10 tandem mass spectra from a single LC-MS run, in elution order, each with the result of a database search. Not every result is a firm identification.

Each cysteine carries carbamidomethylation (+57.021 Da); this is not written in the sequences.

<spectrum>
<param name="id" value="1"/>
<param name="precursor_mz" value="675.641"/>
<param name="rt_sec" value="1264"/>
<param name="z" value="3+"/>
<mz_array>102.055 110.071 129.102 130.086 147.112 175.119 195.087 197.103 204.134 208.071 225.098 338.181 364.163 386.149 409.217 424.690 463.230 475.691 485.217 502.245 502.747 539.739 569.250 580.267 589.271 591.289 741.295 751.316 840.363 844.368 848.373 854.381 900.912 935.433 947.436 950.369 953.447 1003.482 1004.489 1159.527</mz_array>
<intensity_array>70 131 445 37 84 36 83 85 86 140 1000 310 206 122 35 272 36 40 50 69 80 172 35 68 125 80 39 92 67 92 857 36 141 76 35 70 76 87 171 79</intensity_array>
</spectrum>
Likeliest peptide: SHLACHEDKVPCQVCGK
Certainty: secure
Peaks accounted for: b2 (225.098); y7 (848.373); y1-H2O (129.102); b3 (338.181); y7^2 (424.690); y3 (364.163); b9^2 (539.739); y15^2 (900.912); H immonium (110.071); b10^2 (589.271); internal PCQ (386.149); y6 (751.316); y14^2 (844.368); y2 (204.134); a2 (197.103); y1 (147.112); y5 (591.289); b10-H2O (1159.527); b8 (950.369); E immonium (102.055); b10-H2O^2 (580.267); internal VPCQ (485.217); b8^2 (475.691); y1-NH3 (130.086); y4 (463.230); b4 (409.217); y8 (947.436); b5 (569.250)

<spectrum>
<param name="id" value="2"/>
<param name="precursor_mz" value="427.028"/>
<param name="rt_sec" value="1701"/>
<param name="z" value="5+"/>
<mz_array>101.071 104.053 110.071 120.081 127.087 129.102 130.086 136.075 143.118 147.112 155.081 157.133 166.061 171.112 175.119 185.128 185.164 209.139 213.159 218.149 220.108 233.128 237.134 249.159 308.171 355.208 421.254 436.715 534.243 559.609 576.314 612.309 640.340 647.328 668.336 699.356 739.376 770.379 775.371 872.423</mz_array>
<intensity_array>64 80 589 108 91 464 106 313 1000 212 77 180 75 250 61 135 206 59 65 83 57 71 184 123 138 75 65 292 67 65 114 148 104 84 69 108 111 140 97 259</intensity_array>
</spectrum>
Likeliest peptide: AVLAVHPDKAAGQPYEQHAK with an M+1 precursor
Certainty: probable
Peaks accounted for: a2 (143.118); H immonium (110.071); y1-H2O (129.102); Y immonium (136.075); y7^2 (436.715); y7 (872.423); b2 (171.112); y1 (147.112); internal VL-CO (185.164); internal VH (237.134); internal LA-CO (157.133); y5 (612.309); y14^2 (770.379); internal AVH (308.171); internal LA (185.128); y1-NH3 (130.086); y6 (775.371); y2 (218.149); y3 (355.208); internal LAVH (421.254); internal VL (213.159); y15^3 (559.609); Q immonium (101.071); internal VH-CO (209.139)

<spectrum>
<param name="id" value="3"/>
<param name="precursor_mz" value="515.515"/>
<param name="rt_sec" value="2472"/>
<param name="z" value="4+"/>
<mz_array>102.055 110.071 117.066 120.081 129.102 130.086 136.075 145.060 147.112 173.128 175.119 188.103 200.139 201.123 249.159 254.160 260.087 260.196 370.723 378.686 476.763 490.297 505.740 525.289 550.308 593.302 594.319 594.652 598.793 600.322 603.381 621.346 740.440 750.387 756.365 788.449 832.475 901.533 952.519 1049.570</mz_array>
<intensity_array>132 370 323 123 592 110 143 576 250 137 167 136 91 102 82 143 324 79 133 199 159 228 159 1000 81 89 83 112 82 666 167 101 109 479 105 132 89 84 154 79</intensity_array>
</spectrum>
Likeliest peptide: SGDPRPQAAEPPDHLTITR with an M+1 precursor
Certainty: probable
Peaks accounted for: y9^2 (525.289); y16^3 (600.322); b2 (145.060); H immonium (110.071); b3 (260.087); a2 (117.066); y4 (490.297); y1 (175.119); y5 (603.381); y8^2 (476.763); y8 (952.519); internal PR (254.160); y6^2 (370.723); E immonium (102.055); y6 (740.440); internal PRPQAA (621.346); internal PRPQA (550.308); y9 (1049.570)

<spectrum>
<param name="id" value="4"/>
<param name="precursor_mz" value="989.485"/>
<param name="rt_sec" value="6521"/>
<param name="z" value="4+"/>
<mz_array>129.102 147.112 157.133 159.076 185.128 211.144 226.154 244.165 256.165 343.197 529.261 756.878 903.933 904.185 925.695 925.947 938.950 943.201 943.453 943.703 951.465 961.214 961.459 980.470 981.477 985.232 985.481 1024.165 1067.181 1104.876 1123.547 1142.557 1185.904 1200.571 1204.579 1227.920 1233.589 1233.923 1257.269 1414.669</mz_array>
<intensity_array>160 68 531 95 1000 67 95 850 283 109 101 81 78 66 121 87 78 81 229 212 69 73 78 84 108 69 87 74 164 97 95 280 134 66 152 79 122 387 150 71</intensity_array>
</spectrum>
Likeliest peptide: LAASGEGGLQELSGHFENQKVMYGFCSVKDSQAALPK with an M+1 precursor
Certainty: probable
Peaks accounted for: b2 (185.128); y2 (244.165); a2 (157.133); y34^3 M+1 (1233.923); b3 (256.165); b22^2 (1142.557); y25^3 (943.453); y1-H2O (129.102); y33^3 (1204.579); y35^3 (1257.269); y34^3 (1233.589); b4 (343.197); b6 (529.261); internal AS (159.076); y30^3 (1123.547); y2-H2O (226.154); y35^4 (943.201); y27^3 (1024.165); y25^2 (1414.669); y1 (147.112); internal LP (211.144)

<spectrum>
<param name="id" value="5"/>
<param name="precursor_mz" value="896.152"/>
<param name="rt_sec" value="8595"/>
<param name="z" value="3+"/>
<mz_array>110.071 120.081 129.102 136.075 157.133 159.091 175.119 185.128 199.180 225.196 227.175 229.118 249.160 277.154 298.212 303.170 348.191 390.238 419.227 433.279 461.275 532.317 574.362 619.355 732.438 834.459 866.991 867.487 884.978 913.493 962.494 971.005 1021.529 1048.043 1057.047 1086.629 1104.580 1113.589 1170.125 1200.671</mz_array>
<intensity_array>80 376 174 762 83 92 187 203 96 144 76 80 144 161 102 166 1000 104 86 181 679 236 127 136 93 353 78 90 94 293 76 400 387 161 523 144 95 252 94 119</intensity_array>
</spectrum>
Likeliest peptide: ALYLIATN[+0.9840]GTPELQNPEKLSPIFR
Certainty: secure
Peaks accounted for: b3 (348.191); Y immonium (136.075); b4 (461.275); y19^2 (1057.047); y17^2 (971.005); y18^2 (1021.529); F immonium (120.081); y14^2 (834.459); y16^2 (913.493); y20^2 (1113.589); b2 (185.128); y1 (175.119); a4 (433.279); internal LY (277.154); y19-H2O^2 (1048.043); y9 (1086.629); internal LY-CO (249.160); y5 (619.355); b5 (574.362); y10 (1200.671); internal LYL (390.238); internal LIA (298.212); internal LI-CO (199.180); y20-H2O^2 (1104.580); y21^2 (1170.125); y15^2 (884.978); y6 (732.438); a2 (157.133); internal LI (227.175); y17-NH3^2 (962.494)

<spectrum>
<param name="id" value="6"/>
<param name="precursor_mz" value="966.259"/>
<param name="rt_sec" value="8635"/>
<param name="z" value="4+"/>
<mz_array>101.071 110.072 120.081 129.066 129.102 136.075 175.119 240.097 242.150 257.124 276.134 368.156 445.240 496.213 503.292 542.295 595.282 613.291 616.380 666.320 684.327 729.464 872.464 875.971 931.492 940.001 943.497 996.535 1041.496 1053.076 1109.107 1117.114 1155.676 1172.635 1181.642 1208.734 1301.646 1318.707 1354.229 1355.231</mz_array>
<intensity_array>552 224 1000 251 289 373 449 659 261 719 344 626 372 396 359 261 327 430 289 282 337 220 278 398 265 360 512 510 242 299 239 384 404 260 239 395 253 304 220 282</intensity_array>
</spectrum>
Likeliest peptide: EQQQVATQQLAFQQQLLQMQQLQQQHLLSLQR with an M+1 precursor
Certainty: probable
Peaks accounted for: F immonium (120.081); internal QQ (257.124); b2-H2O (240.097); b3-H2O (368.156); Q immonium (101.071); y16^2 (996.535); y1 (175.119); b5 (613.291); y14^2 (875.971); b4-H2O (496.213); y18^2 (1117.114); y15^2 (940.001); y4 (503.292); internal FQ (276.134); b6 (684.327); b5-H2O (595.282); y21^2 (1318.707); y17^2 (1053.076); y5 (616.380); b6-H2O (666.320); y15-NH3^2 (931.492); internal QL (242.150); y19-NH3^2 (1172.635); b9 (1041.496); H immonium (110.072); y6 (729.464); y22^2 (1354.229)

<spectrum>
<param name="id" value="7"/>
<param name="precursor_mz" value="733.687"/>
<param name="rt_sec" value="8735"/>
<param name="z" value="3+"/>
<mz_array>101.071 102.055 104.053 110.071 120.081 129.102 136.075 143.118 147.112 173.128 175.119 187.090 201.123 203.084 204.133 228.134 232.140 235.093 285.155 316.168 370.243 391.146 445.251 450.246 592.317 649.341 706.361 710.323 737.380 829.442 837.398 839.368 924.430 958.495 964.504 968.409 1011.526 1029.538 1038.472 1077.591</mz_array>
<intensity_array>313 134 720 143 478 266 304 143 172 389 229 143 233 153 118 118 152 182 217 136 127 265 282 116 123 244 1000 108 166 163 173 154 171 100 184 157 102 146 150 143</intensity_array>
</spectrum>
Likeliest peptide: IGGGIGFGGLEAMNSMGGFGGVGR with an M+1 precursor
Certainty: probable
Peaks accounted for: y8 (706.361); M immonium (104.053); F immonium (120.081); y5 (445.251); y7 (649.341); y1 (175.119); b4 (285.155); y9 (837.398); y10 (924.430); internal AM (203.084); y2 (232.140); y11 (1038.472); b12 (1029.538); a2 (143.118); E immonium (102.055); y6 (592.317); b3 (228.134); b12-H2O (1011.526); b11 (958.495)

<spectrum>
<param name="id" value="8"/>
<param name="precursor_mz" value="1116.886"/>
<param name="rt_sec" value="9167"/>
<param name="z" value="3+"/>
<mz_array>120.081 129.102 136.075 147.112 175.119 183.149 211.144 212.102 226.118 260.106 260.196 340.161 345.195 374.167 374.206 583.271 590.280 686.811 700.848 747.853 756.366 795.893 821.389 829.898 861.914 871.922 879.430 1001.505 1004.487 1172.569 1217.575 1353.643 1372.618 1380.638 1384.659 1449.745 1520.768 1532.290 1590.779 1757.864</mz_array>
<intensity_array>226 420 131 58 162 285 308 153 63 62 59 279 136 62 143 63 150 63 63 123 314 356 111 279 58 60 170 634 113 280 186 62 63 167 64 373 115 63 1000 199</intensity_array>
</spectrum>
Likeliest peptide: SSSGMPIRIENPNQFVPLYTDPQEVLEMR with an M+1 precursor
Certainty: probable
Peaks accounted for: y13 (1590.779); y8 (1001.505); y24^2 (1449.745); y13^2 (795.893); b14^2 (756.366); internal PI (211.144); internal PI-CO (183.149); b11 (1172.569); internal PNQ (340.161); b15^2 (829.898); F immonium (120.081); b16 (1757.864); y10 (1217.575); b16^2 (879.430); y11 (1380.638); y1 (175.119); internal NP (212.102); internal PLYTD (590.280); internal PLY (374.206); Y immonium (136.075); b14-NH3^2 (747.853); b15-NH3^2 (821.389); internal PQ (226.118)

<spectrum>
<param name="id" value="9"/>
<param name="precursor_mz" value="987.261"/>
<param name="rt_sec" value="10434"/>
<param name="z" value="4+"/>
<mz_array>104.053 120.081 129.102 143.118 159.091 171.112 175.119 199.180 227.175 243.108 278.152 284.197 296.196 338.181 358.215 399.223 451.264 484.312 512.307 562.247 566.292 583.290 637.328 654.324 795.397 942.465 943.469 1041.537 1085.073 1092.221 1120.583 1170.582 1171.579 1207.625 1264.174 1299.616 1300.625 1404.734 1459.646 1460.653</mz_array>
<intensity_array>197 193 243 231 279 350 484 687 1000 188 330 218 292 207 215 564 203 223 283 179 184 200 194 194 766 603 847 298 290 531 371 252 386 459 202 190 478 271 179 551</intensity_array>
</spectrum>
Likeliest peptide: ILMANGAPFTTDWLGTSPLHLAAQYGHYSTTEVLLR with an M+1 precursor
Certainty: uncertain
Next best: ILMAN[+0.9840]GAPFTTDWLGTSPLHLAAQYGHYSTTEVLLR, outside chance
Peaks accounted for (best match): b2 (227.175); a2 (199.180); y29^3 (1092.221); y1 (175.119); y22^2 (1207.625); y19^2 (1085.073); W immonium (159.091); b3 (358.215); y23^2 (1264.174); b6-NH3 (583.290); M immonium (104.053); b7-NH3 (654.324); F immonium (120.081); internal ANG (243.108); internal PFTTD (562.247)
Probably co-isolated: GLLDLCEEVFGTADLYR (2+, m/z 985.98): b2 (171.112); b3 (284.197); y2 (338.181); b4 (399.223); y3 (451.264); b5 (512.307); y4 (566.292); y5 (637.328); y7 (795.397); y8 (942.465); y9 (1041.537); y10 (1170.582); y11 (1299.616); y12 (1459.646)

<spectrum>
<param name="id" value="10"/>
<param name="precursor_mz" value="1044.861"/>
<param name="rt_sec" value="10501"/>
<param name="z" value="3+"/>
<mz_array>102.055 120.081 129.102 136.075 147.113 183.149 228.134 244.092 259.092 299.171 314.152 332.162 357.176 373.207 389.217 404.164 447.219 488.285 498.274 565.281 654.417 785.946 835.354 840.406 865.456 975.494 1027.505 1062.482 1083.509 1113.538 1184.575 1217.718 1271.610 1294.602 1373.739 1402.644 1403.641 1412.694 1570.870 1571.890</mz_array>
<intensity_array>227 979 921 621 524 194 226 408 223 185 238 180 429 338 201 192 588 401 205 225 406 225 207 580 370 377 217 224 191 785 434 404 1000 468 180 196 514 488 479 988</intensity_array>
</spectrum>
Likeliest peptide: LKSENQVLGQYIENLMSASSVFQTTDTK with an M+1 precursor
Certainty: probable
Peaks accounted for: y12 (1271.610); F immonium (120.081); y1-H2O (129.102); y10 (1113.538); Y immonium (136.075); y7 (840.406); y1 (147.113); y13 M+1 (1403.641); y11 (1184.575); internal IEN (357.176); b15^2 (865.456); internal LMS-H2O (314.152); E immonium (102.055); y5 (565.281); y13 (1402.644); internal LGQ (299.171); internal LMS (332.162); b12 (1373.739)

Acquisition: Taxon: Homo sapiens. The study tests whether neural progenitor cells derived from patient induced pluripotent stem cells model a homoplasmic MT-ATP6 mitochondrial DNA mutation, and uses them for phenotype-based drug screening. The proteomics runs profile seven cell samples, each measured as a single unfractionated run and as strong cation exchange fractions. Sample details: method: strong cation exchange fractionation; extract: strong cation exchange peptide fraction; fraction: SCX fraction X. Protease used: trypsin. The data were collected using HCD fragmentation.